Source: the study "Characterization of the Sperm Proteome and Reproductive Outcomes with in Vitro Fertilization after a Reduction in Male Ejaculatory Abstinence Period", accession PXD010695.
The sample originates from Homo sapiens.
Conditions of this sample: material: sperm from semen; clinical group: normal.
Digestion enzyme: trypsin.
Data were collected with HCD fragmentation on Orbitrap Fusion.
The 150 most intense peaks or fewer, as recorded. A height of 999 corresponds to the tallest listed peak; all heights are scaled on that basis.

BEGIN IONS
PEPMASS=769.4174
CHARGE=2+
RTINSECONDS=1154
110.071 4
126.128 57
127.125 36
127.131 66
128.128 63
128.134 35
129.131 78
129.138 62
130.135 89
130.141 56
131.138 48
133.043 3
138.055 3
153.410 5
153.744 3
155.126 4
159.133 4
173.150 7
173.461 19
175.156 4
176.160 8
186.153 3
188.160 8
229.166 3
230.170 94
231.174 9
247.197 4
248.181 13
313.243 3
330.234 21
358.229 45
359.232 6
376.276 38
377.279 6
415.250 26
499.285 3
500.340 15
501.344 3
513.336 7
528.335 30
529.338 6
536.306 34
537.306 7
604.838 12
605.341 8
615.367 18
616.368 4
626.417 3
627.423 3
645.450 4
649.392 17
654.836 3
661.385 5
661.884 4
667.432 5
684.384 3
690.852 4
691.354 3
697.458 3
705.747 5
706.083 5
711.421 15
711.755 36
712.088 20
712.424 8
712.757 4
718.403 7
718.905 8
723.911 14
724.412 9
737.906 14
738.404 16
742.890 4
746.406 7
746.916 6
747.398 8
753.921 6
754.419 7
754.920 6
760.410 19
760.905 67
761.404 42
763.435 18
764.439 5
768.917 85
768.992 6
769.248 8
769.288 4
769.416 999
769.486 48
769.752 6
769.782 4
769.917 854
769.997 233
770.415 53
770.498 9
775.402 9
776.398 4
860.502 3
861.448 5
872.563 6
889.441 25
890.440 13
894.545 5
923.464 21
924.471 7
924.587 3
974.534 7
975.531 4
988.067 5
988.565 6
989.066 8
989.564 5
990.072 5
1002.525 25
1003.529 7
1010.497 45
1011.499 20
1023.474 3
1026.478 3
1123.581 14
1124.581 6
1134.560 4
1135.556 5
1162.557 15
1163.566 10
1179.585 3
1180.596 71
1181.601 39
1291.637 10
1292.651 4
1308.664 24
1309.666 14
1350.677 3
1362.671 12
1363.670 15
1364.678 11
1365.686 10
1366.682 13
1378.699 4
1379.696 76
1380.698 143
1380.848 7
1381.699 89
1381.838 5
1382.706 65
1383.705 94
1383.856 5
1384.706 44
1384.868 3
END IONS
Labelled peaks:
* 376.276 = y(1)+ +K[+229.1629]
* 536.306 = y(2)+ +C[+57.0215]
* 649.392 = y(3)+ +L
* 763.435 = y(4)+ +N
* 923.464 = y(5)+ +C[+57.0215]
* 1010.497 = y(6)+ +S
* 1123.581 = y(7)+ +L
* 1180.596 = y(8)+ +G
* 358.229 = b(1)+ +[+229.1629]-Q
* 415.250 = b(2)+ +G
* 528.335 = b(3)+ +L
* 615.367 = b(4)+ +S
* 775.402 = b(5)+ +C[+57.0215]
* 889.441 = b(6)+ +N
* 1002.525 = b(7)+ +L
* 1162.557 = b(8)+ +C[+57.0215]
* 746.406 = y(4)-NH3+
* 330.234 = a(1)+
* 500.340 = a(3)+
* 747.398 = a(5)+
* 861.448 = a(6)+
* 974.534 = a(7)+
* 1134.560 = a(8)+
* 760.410 = p-H2O++
* 760.905 = p-NH3++
* 769.416 = p++
* 133.043 = imm. C(cam)
* 230.170 = whole tag
* 126.128 = reporter
* 127.125 = reporter
* 127.131 = reporter
* 128.128 = reporter
* 128.134 = reporter
* 129.131 = reporter
* 129.138 = reporter
* 130.135 = reporter
* 130.141 = reporter
* 131.138 = reporter
* 231.174 = whole tag 13C
* 359.232 = b(1)+ 13C
* 377.279 = y(1)+ 13C
* 501.344 = a(3)+ 13C
* 529.338 = b(3)+ 13C
* 537.306 = y(2)+ 13C
* 616.368 = b(4)+ 13C
* 761.404 = p-NH3++ 13C
* 764.439 = y(4)+ 13C
* 776.398 = b(5)+ 13C
* 890.440 = b(6)+ 13C
* 924.471 = y(5)+ 13C
* 975.531 = a(7)+ 13C
* 1003.529 = b(7)+ 13C
* 1011.499 = y(6)+ 13C
* 1124.581 = y(7)+ 13C
* 1135.556 = a(8)+ 13C
* 1163.566 = b(8)+ 13C
* 1181.601 = y(8)+ 13C
Peptide candidates: {"[+229.1629]-QGLSC[+57.0215]NLC[+57.0215]K[+229.1629]": "99%"}
Modified residues: a TMT 6/10/11-plex tag on the N-terminus, carbamidomethylation on C5, carbamidomethylation on C8 and a TMT 6/10/11-plex tag on K9
Elemental formula: C58[13C]8H114N16[15N]2O19S2
Calculated monoisotopic mass: 1536.8158 Da
Precursor error: +2.9 ppm
Intensity explained: 51%
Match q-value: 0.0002
Protein match: Diacylglycerol kinase alpha (DGKA, P23743)
Residues: 231-239
Protein's organism: Homo sapiens
Precursor neutral mass: 1536.820 Da
Order not fixed by the main ion series: none